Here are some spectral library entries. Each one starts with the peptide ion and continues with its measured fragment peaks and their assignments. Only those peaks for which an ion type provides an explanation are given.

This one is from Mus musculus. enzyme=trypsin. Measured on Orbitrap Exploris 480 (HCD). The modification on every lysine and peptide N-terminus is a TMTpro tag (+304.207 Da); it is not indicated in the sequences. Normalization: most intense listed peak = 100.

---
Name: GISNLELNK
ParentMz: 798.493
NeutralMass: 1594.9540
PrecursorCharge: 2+
peak_mz: [305.217,362.239,447.328,451.324,475.324,562.356,676.401,772.459,789.485,789.978,790.470,903.556,920.581,1017.599,1034.624,1103.646,1117.662,1145.661]
h: [29,28,11,53,29,9,9,17,8,11,100,62,4,29,8,9,6,16]
annotation: ["tag ion","b1","a2","y1","b2","b3","b4","b5-17","b5","precursor-17^2","y4-17","y5-17","y5","y6-17","y6","y7-18","a8","b8"]
Certainty: very high, 98%

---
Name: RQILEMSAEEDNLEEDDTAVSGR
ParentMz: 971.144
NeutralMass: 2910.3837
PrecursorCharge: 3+
peak_mz: [158.094,175.120,230.079,232.142,302.148,319.175,418.245,472.801,489.283,538.322,572.833,581.838,590.331,608.352,617.357,681.879,685.439,705.359,746.401,746.902,798.524,803.915,804.416,815.550,820.387,852.427,860.937,861.437,917.479,917.980,927.567,931.420,944.594,949.431,965.473,982.001,982.502,1060.464,1075.636,1078.474,1162.668,1191.559,1205.711,1233.705,1288.578,1305.603,1334.755,1362.749,1420.631,1549.674,1550.678,1606.822]
h: [10,27,7,13,11,38,18,37,18,17,8,39,100,9,26,47,13,64,23,26,10,77,85,8,44,13,53,70,11,14,13,13,22,70,14,9,13,22,10,89,8,29,12,9,9,37,9,11,21,11,14,11]
annotation: ["y1-17","y1","int DN","y2","y3-17","y3","y4","b5^2","y5","b6^2","b7-18^2","b7^2","y6","b8-18^2","b8^2","b9^2","b3-17","y7","b10^2","b10^2 iso1","b4-17","b11^2","b11^2 iso1","b4","y8","b12-17^2","b12^2","b12^2 iso1","b13^2","b13^2 iso1","b5-17","y9-18","b5","y9","precursor-17^3","b14^2","b14^2 iso1","y10-18","b6","y10","b7","y11","a8","b8","y12-17","y12","a9","b9","y13","y14","y14 iso1","b11"]
Certainty: very high, 99%

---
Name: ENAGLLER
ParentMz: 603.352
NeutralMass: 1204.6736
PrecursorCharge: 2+
peak_mz: [158.094,175.120,242.152,243.111,287.138,304.164,305.217,356.196,400.223,406.267,417.249,434.261,530.335,548.305,587.356,619.343,658.393,676.365,755.411,761.454,772.438,789.450,902.533,1031.584]
h: [12,100,5,9,10,9,4,8,10,3,8,12,3,16,9,9,15,63,14,15,39,49,14,4]
annotation: ["y1-17","y1","int AGL","int NAG","y2-17","y2","tag ion","int NAGL","y3-17","a1","y3","b1","y4","b2","y5","b3","y6","b4","y7-17","a5","y7","b5","b6","b7"]
Certainty: very high, 99%